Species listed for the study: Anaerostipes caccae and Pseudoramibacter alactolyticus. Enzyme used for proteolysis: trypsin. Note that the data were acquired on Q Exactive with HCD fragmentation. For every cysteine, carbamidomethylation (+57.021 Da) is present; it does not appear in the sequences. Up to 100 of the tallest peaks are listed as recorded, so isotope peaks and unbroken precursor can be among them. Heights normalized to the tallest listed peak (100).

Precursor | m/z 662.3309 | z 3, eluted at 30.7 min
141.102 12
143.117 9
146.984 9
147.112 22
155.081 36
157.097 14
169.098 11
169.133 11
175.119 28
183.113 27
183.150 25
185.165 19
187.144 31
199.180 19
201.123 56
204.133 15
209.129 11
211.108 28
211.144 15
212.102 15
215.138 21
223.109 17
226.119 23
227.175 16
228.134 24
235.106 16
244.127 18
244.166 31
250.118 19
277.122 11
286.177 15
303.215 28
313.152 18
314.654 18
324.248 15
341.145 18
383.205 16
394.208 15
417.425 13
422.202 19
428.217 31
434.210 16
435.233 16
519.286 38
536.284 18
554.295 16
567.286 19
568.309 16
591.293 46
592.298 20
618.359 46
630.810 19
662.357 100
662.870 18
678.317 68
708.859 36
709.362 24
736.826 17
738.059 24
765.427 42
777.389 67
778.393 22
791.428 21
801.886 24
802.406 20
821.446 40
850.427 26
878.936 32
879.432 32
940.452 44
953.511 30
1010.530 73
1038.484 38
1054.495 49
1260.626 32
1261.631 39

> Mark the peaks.
y1 +K 147.11, y2 +R 303.22, y4 +TD 519.29, y5 +V 618.36, y6 +F 765.43, y8 +ST 953.51, y9 +G 1010.53, y11 +SY 1260.63, y11^2 630.81, y13^2 +GV 708.86, y15^2 +GE 801.89, y16^2 +P 850.43, y16^3 567.29, y17^2 +G 878.94, b2-H2O 211.11, b5-H2O 422.20, a2 201.12, int. GPG 212.10, int. GPGE 341.15, y13^2 M+1 709.36, y17^2 M+1 879.43, y11 M+1 1261.63

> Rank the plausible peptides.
{"EVGPGEGVSYGSTFVTDRK": "90%"}